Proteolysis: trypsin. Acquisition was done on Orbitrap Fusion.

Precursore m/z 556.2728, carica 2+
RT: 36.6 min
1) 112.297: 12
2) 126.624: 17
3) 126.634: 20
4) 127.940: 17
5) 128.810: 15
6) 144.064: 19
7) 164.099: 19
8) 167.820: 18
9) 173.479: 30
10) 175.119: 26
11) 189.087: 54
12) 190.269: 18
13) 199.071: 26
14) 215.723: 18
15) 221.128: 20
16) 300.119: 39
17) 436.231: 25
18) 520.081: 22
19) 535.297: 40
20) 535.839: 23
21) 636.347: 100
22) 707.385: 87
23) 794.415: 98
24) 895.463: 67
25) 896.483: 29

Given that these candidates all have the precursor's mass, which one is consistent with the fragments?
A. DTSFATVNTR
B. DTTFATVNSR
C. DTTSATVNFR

C: DTTSATVNFR. Per candidate, the matched b and y ions number 2 for A, 3 for B and 7 for C.

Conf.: 99%
Labelled peaks:
y1	175.12
a2	189.09
b2-H2O	199.07
b3-H2O	300.12
y3	436.23
y4	535.30
y5	636.35
y6	707.39
y7	794.42
y8	895.46